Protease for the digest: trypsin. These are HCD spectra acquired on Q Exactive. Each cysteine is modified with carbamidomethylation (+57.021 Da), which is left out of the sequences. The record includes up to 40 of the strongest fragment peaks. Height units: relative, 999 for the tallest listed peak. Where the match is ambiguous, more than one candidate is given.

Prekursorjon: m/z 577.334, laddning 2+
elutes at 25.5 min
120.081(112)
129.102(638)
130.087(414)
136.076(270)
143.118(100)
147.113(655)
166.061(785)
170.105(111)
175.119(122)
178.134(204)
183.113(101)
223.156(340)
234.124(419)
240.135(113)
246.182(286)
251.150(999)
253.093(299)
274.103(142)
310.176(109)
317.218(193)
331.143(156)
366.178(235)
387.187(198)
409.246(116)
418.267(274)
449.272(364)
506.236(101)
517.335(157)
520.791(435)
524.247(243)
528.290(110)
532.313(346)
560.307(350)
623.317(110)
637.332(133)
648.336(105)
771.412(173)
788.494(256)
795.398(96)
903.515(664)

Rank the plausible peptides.
IHDSAIVTAVK
Estimated probability: 99%
Other possibilities: -

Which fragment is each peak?
y1-H2O = 129.102; y1-NH3 = 130.087; y1 = 147.113; a2 = 223.156; y2 = 246.182; b2 = 251.150; int. HD = 253.093; int. DSA = 274.103; y3 = 317.218; b3 = 366.178; int. DSAI = 387.187; y4 = 418.267; b5-H2O = 506.236; y5 = 517.335; y10²⁺ = 520.791; b5 = 524.247; b6 = 637.332; y8 = 788.494; y9 = 903.515

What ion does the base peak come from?
The peak at m/z 251.150 comes from b2, that is, the first 2 residues (IH), charge 1+.

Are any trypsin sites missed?
No missed cleavages.

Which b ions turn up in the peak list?
b2, b3, b5 and b6.

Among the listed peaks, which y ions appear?
y1, y2, y3, y4, y5, y8, y9 and y10.